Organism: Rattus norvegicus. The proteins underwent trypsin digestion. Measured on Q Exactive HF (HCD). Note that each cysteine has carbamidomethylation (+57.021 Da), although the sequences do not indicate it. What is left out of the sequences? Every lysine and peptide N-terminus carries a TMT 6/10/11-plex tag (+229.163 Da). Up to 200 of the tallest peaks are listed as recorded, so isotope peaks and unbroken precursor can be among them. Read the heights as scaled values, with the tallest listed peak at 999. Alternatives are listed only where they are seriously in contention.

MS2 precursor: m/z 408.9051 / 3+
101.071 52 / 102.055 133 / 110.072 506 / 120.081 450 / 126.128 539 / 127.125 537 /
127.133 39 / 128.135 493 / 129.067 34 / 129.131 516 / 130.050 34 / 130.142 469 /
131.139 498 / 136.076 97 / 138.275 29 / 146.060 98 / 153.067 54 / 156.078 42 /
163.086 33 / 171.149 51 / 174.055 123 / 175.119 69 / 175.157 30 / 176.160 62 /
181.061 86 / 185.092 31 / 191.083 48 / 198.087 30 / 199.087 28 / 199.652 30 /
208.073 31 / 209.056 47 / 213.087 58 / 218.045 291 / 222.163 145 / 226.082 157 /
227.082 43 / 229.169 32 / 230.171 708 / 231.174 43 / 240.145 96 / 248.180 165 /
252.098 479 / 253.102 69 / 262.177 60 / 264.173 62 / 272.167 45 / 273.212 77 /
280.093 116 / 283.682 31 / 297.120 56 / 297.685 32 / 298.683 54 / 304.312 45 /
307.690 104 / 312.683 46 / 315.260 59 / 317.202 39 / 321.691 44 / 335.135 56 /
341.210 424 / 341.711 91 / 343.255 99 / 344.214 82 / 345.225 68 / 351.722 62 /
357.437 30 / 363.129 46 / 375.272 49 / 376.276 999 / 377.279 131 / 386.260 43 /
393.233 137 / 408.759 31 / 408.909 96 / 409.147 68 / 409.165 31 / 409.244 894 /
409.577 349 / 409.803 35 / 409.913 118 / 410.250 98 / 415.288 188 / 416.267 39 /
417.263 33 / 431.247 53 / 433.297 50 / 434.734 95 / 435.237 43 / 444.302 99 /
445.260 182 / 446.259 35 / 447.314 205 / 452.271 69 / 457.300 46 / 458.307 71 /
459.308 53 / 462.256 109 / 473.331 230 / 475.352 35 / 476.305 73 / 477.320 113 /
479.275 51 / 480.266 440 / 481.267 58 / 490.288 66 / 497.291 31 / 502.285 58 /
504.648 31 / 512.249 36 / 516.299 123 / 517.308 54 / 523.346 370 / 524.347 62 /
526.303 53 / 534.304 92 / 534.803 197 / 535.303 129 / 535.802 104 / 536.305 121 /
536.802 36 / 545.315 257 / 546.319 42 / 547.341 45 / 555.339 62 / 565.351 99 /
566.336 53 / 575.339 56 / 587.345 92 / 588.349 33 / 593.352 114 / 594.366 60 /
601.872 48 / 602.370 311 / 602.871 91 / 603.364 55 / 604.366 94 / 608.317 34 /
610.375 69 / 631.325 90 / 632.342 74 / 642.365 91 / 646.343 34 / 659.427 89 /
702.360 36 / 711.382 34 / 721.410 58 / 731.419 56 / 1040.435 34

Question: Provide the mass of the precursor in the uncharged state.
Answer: The neutral mass is 1223.693 Da, from (m/z − 1.00728) × 3.

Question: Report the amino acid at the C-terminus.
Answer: Lysine, K.

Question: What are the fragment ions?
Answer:
102.06  Imm-E
120.08  Imm-F
126.13  reporter ion
127.13  reporter ion
127.13  reporter ion
128.14  reporter ion
129.13  reporter ion
130.14  reporter ion
131.14  reporter ion
230.17  intact tag
231.17  intact tag M+1
262.18  y2++
344.21  b1
376.28  y1
377.28  y1 M+1
431.25  b2
502.29  b3
523.35  y2
524.35  y2 M+1
631.33  b4
702.36  b5

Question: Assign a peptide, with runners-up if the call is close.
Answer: NSAEAFK
Estimated confidence: highly likely

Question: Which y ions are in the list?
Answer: y1 and y2.

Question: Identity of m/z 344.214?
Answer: m/z 344.214 = b1; the first residue (N), charge 1+.

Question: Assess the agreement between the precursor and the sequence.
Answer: Calc. m/z 408.9045, error +1.5 ppm.

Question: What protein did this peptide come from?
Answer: YY1 associated factor 2 (Yaf2, D3ZII7), residues 166 to 172; number of other genes with the same peptide: 3.